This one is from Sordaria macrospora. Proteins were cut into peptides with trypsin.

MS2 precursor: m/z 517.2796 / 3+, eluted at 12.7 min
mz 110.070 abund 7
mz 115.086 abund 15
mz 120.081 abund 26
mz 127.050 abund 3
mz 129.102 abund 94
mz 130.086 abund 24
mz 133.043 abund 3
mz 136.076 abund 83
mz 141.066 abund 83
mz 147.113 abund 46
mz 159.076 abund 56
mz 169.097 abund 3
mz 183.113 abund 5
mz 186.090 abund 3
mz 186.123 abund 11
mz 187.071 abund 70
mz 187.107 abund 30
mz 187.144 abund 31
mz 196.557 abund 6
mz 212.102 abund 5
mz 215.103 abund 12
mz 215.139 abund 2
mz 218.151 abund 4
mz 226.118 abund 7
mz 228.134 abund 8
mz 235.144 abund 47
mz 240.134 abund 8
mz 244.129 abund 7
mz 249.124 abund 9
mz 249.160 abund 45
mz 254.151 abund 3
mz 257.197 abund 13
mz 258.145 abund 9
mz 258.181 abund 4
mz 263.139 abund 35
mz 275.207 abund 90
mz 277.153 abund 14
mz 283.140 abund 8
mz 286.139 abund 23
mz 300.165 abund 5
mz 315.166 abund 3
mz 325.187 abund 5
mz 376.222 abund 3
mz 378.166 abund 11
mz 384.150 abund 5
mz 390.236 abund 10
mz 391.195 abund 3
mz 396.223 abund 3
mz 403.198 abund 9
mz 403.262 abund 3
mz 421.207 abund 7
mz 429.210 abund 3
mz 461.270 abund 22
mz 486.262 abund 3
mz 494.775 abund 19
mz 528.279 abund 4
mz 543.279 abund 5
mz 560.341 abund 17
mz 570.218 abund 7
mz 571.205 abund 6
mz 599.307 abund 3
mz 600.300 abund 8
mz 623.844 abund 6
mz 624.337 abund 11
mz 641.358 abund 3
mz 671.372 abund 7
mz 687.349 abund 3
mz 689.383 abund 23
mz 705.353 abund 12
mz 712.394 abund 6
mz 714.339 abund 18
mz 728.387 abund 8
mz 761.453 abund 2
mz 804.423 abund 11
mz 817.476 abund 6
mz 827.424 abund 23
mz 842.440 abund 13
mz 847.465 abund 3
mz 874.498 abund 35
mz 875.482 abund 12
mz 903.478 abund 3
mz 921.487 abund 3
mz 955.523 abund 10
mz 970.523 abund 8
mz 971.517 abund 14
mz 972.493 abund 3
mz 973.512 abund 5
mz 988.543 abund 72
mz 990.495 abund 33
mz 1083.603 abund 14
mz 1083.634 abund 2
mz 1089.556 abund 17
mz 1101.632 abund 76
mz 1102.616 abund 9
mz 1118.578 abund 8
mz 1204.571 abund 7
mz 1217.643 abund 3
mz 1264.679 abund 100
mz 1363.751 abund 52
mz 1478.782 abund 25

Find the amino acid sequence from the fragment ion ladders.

Precursor m/z 517.2796, charge 3+, neutral mass 1548.817 Da.

y series read C-terminus first; origin at water plus a proton (19.018):
y1 147.113: +128.095 = K
y2 275.207: +128.094 = K
y3 390.236: +115.029 = D
y4 461.270: +71.034 = A
y5 560.341: +99.071 = V
y6 689.383: +129.042 = E
y7 817.476: +128.093 = K
y8 874.498: +57.022 = G
y9 988.543: +114.045 = N
y10 1101.632: +113.089 = L/I
y11 1264.679: +163.047 = Y
y12 1363.751: +99.072 = V
y13 1478.782: +115.031 = D
The gap from the last y ion to the whole peptide (MH+) is 71.04, which corresponds to A

b series, read from the N-terminus, beginning at a proton (1.007):
b 187.071: +186.064 = a gap that could be W, or A + D, or E + G
b 286.139: +99.068 = V
b 990.495: +704.356 = a gap that this step does not resolve
b 1089.556: +99.061 = V

Answer: the peptide is ADVYLNGKEVADKK, with calculated mass 1548.815 Da. The mass differences alone cannot distinguish L from I.

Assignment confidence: very strong
Peak identities:
y1-18	129.102
y1-17	130.086
Y immonium	136.076
y1	147.113
a2	159.076
internal GK	186.123
b2	187.071
y3-17^2	187.107
internal DV	215.103
internal LN	228.134
internal VY-28	235.144
internal DK	244.129
internal YL-28	249.160
y2-18	257.197
a3	258.145
y2-17	258.181
internal VY	263.139
y2	275.207
internal YL	277.153
b3	286.139
internal NGK	300.165
internal GKE	315.166
internal VYL	376.222
internal DVY	378.166
y3	390.236
internal YLN	391.195
internal NGKE	429.210
y4	461.270
y9-17^2	486.262
y9^2	494.775
y5	560.341
y11-18^2	623.844
y11-17^2	624.337
y6-18	671.372
y6	689.383
y7	817.476
y8	874.498
y9-18	970.523
y9-17	971.517
y9	988.543
b9	990.495
y10-18	1083.603
b10	1089.556
y10	1101.632
y11	1264.679
y12	1363.751
y13	1478.782